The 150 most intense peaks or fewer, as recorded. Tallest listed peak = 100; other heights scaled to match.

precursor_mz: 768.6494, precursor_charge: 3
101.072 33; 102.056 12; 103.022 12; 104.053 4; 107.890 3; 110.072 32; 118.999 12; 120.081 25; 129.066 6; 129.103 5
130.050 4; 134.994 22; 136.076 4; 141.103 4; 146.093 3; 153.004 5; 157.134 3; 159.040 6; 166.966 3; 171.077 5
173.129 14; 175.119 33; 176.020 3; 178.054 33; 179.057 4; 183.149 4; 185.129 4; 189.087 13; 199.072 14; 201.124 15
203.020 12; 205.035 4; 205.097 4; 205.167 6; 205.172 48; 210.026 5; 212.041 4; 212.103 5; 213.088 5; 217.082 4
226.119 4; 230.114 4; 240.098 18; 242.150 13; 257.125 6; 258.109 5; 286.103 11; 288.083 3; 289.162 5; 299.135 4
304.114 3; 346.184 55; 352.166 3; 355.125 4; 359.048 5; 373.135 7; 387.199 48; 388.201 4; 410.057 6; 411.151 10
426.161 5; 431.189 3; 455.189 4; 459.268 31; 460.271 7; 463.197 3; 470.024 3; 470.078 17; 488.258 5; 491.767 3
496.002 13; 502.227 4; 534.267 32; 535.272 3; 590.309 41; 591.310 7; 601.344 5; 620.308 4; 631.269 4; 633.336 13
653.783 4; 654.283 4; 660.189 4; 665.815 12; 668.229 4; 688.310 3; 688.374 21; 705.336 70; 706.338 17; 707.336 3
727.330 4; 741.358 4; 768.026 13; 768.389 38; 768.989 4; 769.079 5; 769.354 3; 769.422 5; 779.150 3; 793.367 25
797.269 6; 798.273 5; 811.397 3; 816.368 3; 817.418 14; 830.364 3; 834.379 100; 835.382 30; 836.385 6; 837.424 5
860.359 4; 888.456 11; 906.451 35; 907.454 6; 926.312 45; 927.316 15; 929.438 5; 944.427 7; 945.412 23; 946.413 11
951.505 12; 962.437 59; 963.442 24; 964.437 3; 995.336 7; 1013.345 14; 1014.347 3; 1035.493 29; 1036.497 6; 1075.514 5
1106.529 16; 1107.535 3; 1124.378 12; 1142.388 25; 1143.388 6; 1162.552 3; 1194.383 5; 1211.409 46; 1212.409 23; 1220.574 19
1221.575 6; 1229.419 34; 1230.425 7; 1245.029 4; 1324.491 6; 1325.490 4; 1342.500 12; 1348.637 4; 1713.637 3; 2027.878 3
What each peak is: 834.379 (y7) | 705.336 (y6) | 962.437 (y8) | 346.184 (y3) | 1211.409 (b10-H2O) | 926.312 (b7) | 590.309 (y5) | 1229.419 (b10) | 101.072 (Imm-Q) | 175.119 (y1) | 110.072 (Imm-H) | 459.268 (y4) | 835.382 (y7 isotope) | 1142.388 (b9) | 963.442 (y8 isotope) | 1212.409 (b10-H2O isotope) | 945.412 (y8-NH3) | 240.098 (internal QE-H2O) | 706.338 (y6 isotope) | 201.124 (internal SL) | 927.316 (b7 isotope) | 199.072 (internal ES-H2O) | 1013.345 (b8) | 173.129 (internal SL-CO) | 242.150 (internal LQ) | 102.056 (Imm-E) | 1124.378 (b9-H2O) | 1342.500 (b11) | 946.413 (y8-NH3 isotope) | 286.103 (internal SES-H2O) | 460.271 (y4 isotope) | 995.336 (b8-H2O) | 373.135 (internal EEN) | 1230.425 (b10 isotope) | 591.310 (y5 isotope) | 1324.491 (b11-H2O) | 159.040 (b1) | 836.385 (y7 2nd isotope) | 797.269 (b6) | 1143.388 (b9 isotope) | 258.109 (internal QE) | 798.273 (b6 isotope) | 289.162 (y2) | 1075.514 (y9) | 355.125 (internal EEN-H2O) | 668.229 (b5) | 230.114 (internal QE-CO) | 217.082 (internal ES) | 1325.490 (b11-H2O isotope) | 104.053 (Imm-M) | 1014.347 (b8 isotope) | 1162.552 (y10) | 964.437 (y8 2nd isotope) | 688.310 (y6-NH3) | 288.083 (b2) | 304.114 (internal SES) | 707.336 (y6 2nd isotope) | 816.368 (y7-H2O)
Matches:
#1 [Carbamyl]-DEENHEESESLQEDMLGNR: high
Elemental formula: C89H138N28O42S
Calculated monoisotopic mass: 2302.9244 Da
Bonds covered: 16 of 18
Likely interfering peptide: STQNAELC[Carbamidomethyl]VFPDR (2+, m/z 768.86): 189.087 (b2) | 387.199 (y3) | 431.189 (b4) | 502.227 (b5) | 534.267 (y4) | 631.269 (b6) | 633.336 (y5) | 793.367 (y6) | 906.451 (y7) | 1035.493 (y8) | 1106.529 (y9) | 1220.574 (y10) | 1348.637 (y11)

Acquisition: The analysed material came from Homo sapiens. The sample: strain: U2OS; material: cells; method: Q Exactive HF. Proteolysis was carried out with trypsin. Fragmentation: HCD.